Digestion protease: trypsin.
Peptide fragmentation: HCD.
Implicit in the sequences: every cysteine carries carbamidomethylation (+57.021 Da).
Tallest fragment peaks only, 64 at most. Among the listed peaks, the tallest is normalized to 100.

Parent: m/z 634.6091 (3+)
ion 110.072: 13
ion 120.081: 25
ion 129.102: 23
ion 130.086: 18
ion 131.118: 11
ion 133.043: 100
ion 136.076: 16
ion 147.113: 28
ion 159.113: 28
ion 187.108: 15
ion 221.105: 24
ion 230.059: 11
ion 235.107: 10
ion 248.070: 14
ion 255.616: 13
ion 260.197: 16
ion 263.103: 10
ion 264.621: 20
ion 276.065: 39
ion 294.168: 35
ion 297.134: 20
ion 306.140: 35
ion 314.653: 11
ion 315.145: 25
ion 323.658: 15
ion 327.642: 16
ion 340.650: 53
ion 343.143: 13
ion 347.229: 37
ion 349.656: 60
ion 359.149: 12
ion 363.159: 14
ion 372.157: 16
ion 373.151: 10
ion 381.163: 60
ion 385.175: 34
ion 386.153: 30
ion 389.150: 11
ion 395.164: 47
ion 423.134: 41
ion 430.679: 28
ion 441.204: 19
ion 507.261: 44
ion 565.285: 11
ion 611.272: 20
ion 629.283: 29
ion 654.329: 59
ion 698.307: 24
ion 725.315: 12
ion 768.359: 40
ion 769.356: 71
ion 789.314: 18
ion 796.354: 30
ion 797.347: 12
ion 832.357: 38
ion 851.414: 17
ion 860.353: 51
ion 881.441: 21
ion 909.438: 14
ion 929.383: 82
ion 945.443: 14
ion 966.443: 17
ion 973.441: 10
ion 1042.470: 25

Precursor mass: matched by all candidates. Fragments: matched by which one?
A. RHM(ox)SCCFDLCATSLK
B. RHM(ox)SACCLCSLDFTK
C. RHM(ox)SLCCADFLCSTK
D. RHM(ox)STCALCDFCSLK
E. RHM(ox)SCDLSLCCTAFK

RHM(ox)STCALCDFCSLK, listed as D. The matched b and y ions number 7 for A, 5 for B, 5 for C, 19 for D and 5 for E.

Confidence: 0.99
What each peak is: 110.072 imm(H) | 120.081 imm(F) | 129.102 y1-H2O+ | 130.086 y1-NH3+ | 133.043 imm(C(cam)) | 147.113 y1+ | 221.105 b3++ | 230.059 CS-H2O internal | 235.107 DF-CO internal | 248.070 CS internal | 255.616 b4-H2O++ | 260.197 y2+ | 263.103 DF internal | 264.621 b4++ | 276.065 CD internal | 294.168 b2+ | 306.140 b5-H2O++ | 315.145 b5++ | 347.229 y3+ | 386.153 b6-H2O++ | 389.150 LCD internal | 395.164 b6++ | 423.134 CDF internal | 430.679 b7++ | 441.204 b3+ | 507.261 y4+ | 565.285 b5-CH4SO+ | 611.272 b5-H2O+ | 629.283 b5+ | 654.329 y5+ | 725.315 b6-CH4SO+ | 769.356 y6+ | 789.314 b6+ | 796.354 b7-CH4SO+ | 832.357 a7+ | 860.353 b7+ | 909.438 b8-CH4SO+ | 929.383 y7+ | 945.443 a8+ | 973.441 b8+ | 1042.470 y8+